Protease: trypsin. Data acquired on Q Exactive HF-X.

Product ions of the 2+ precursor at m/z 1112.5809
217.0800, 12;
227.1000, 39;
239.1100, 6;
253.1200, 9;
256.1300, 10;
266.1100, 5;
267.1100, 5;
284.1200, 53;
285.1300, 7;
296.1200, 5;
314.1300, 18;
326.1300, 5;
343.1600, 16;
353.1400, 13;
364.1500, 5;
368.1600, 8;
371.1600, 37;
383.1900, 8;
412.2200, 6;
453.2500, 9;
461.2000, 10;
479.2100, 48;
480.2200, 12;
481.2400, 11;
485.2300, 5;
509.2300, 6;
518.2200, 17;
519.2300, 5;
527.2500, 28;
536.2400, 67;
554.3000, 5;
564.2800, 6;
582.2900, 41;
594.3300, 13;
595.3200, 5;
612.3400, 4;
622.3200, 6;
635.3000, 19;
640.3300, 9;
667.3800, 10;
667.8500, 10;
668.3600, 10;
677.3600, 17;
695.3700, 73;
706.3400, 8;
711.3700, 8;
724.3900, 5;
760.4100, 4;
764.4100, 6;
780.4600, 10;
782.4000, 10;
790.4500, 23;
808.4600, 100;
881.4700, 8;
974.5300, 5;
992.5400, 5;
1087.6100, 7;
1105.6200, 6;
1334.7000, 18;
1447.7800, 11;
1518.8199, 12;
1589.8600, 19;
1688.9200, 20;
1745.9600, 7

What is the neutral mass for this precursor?
2223.147 Da, from (m/z − 1.00728) × 2.

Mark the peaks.
y2 +SF = 253.1200; y4 +PE = 479.2100; y5 +G = 536.2400; y6 +V = 635.3000; y7 +A = 706.3400; b4 = 453.2500; b5 +E = 582.2900; b6 +L = 695.3700; b7 +L = 808.4600; b9 +PS = 992.5400; b10 +I = 1105.6200; b12 +ND = 1334.7000; b12²⁺ = 667.8500; b13 +I = 1447.7800; b13²⁺ = 724.3900; b14 +A = 1518.8199; b15 +A = 1589.8600; b16 +V = 1688.9200; b17 +G = 1745.9600; y3-H2O = 364.1500; y4-H2O = 461.2000; y5-H2O = 518.2200; b5-H2O = 564.2800; b6-H2O = 677.3600; b7-H2O = 790.4500; b9-H2O = 974.5300; b10-H2O = 1087.6100; a6 = 667.3800; a7 = 780.4600; ES internal = 217.0800; HE internal = 267.1100; IND internal = 343.1600; VGPE internal = 383.1900; PSIN internal = 412.2200; ITHE internal = 481.2400; PSIND internal = 527.2500; PSINDI internal = 640.3300

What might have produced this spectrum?
TITHELLPSINDIAAVGPESF
Conf.: near certain

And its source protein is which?
Serum paraoxonase/arylesterase 1 (Pon1, P55159), residues 158 to 178.

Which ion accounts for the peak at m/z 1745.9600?
m/z 1745.9600 is identified as b17, representing the first 17 residues (TITHELLPSINDIAAVG), charge 1+.

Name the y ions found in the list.
y2, y4, y5, y6 and y7.

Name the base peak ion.
The ion observed at m/z 808.4600 is b7. It represents the first 7 residues (TITHELL), charge 1+.